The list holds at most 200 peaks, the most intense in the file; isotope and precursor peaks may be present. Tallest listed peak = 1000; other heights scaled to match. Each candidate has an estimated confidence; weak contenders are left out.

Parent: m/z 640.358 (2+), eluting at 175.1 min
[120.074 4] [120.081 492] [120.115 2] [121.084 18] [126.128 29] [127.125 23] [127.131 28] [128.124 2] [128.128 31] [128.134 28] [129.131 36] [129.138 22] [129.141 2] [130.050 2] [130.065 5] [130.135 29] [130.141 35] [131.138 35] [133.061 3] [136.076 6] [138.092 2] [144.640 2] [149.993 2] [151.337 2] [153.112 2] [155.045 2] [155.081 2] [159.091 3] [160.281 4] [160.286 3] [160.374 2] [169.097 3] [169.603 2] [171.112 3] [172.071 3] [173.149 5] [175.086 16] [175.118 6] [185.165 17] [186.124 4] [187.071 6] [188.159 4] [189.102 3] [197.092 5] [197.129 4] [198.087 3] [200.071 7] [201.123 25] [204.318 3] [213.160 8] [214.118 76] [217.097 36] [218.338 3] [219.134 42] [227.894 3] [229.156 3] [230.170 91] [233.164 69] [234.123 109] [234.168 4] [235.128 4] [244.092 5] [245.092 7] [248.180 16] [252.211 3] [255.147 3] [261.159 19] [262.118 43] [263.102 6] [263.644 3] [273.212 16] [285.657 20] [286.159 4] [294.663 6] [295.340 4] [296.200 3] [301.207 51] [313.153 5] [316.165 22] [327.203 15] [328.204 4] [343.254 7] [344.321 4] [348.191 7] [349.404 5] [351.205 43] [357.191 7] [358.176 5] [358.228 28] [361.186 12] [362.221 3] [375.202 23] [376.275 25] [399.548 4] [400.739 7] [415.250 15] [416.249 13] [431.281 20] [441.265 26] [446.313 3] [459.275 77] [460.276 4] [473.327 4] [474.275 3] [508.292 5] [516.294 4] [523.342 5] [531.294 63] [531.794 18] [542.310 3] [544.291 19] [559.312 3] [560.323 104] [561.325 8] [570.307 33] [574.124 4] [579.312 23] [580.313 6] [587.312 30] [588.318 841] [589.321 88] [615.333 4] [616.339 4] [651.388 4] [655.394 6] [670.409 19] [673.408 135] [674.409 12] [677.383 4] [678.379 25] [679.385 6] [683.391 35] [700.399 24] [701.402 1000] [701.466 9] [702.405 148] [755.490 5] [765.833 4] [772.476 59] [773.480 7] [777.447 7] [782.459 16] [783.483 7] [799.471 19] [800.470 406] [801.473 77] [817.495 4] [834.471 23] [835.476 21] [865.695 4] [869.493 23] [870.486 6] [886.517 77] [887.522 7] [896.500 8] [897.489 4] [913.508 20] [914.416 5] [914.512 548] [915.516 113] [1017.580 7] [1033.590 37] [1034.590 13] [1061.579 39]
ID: (+229.16)-AGTELVNFLS, near certain
Mods: a TMT 6/10/11-plex tag on the N-terminus
Molecular formula: C55[13C]4H95N12[15N]O18
Calculated mass: 1278.7023 Da
Explained intensity: 87%
Protein match: Apolipoprotein A-II (APOA2, P02652)
Location: 79-88
Species: Homo sapiens
Observed mass: 1278.701 Da
Matched peaks:
- y2 +LS, 219.134
- y5 +VNF, 579.312
- b1 +(+229.16)-A, 301.207
- b2 +G, 358.228
- b3 +T, 459.275
- b4 +E, 588.318
- b5 +L, 701.402
- b6 +V, 800.470
- b7 +N, 914.512
- b8 +F, 1061.579
- y2-H2O, 201.123
- y3-H2O, 348.191
- b3-H2O, 441.265
- b4-H2O, 570.307
- b5-H2O, 683.391
- b6-H2O, 782.459
- b7-H2O, 896.500
- b7-NH3, 897.489
- a1, 273.212
- a3, 431.281
- a4, 560.323
- a5, 673.408
- a6, 772.476
- a7, 886.517
- a8, 1033.590
- LV-CO internal, 185.165
- VN-CO internal, 186.124
- LV internal, 213.160
- VN internal, 214.118
- FL-CO internal, 233.164
- NF-CO internal, 234.123
- FL internal, 261.159
- NF internal, 262.118
- LVN internal, 327.203
- VNF internal, 361.186
- NFL internal, 375.202
- imm(F), 120.081
- intact tag, 230.170
- reporter ion, 126.128
- reporter ion, 127.125
- reporter ion, 127.131
- reporter ion, 128.124
- reporter ion, 128.128
- reporter ion, 128.134
- reporter ion, 129.131
- reporter ion, 129.138
- reporter ion, 129.141
- reporter ion, 130.135
- reporter ion, 130.141
- reporter ion, 131.138
- imm(F) M+1, 121.084
- FL-CO internal M+1, 234.168
- NF-CO internal M+1, 235.128
- LVN internal M+1, 328.204
- b3 M+1, 460.276
- a4 M+1, 561.325
- y5 M+1, 580.313
- b4 M+1, 589.321
- a5 M+1, 674.409
- b5 M+1, 702.405
- a6 M+1, 773.480
- b6 M+1, 801.473
- a7 M+1, 887.522
- b7 M+1, 915.516
- a8 M+1, 1034.590

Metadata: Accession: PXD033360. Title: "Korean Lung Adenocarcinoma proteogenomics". Species of origin: Homo sapiens. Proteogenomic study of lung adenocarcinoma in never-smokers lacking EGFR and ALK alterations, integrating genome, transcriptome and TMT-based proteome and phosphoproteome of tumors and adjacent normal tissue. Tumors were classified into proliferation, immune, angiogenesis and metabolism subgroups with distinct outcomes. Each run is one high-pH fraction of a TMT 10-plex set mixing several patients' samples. Conditions of this sample: material: lung tissue; clinical group: never-smoker lung adenocarcinoma without EGFR or ALK alteration; extract: tryptic peptides, high-pH reversed-phase fraction, global proteome; fraction: 24. Digestion was done with trypsin. Spectra were acquired by HCD fragmentation; the instrument was Q Exactive.